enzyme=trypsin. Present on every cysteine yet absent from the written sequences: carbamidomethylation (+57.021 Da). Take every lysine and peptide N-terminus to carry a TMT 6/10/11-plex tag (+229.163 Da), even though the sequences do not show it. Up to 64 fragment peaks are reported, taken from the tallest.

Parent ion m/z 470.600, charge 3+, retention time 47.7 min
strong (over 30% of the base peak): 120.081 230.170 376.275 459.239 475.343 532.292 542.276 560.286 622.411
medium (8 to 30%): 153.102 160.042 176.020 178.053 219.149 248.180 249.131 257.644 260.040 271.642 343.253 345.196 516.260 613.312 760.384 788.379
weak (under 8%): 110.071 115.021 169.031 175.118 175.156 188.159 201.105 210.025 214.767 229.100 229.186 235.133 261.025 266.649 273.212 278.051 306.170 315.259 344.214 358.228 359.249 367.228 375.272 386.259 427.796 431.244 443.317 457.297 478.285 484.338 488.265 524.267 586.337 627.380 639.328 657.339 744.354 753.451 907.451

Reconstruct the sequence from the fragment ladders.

The precursor appears at m/z 470.600 with charge 3+; its neutral mass is 1408.778 Da.

y series, C-terminal end first, starting from the mass of water plus a proton (19.018):
y1 376.275: +357.257 = K(+229.16)
y2 475.343: +99.068 = V
y3 622.411: +147.068 = F
y4 753.451: +131.040 = M
Delta mass, final y ion to intact peptide (MH+): 656.33 = a gap, not read here

b series, read from the N-terminus, beginning at a proton (1.007):
b1 345.196: +344.189 = D with the terminal +229.16
b2 459.239: +114.043 = N
b3 560.286: +101.047 = T
b4 657.339: +97.053 = P
b5 788.379: +131.040 = M
Interval from the last b ion to the full peptide (MH+ less H2O): 603.40 = a gap, not read here

We match the spectrum to DNTPMFVK, calculated mass 1408.779 Da.

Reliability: 0.99
What each peak is:
  120.081 imm(F)
  376.275 y1
  560.286 b3
  475.343 y2
  230.170 whole tag
  622.411 y3
  542.276 b3-H2O
  459.239 b2
  532.292 a3
  788.379 b5
  345.196 b1
  760.384 a5
  431.244 a2
  201.105 internal PM-CO
  753.451 y4
  639.328 b4-H2O
  229.100 internal PM
  657.339 b4
  359.249 y1-NH3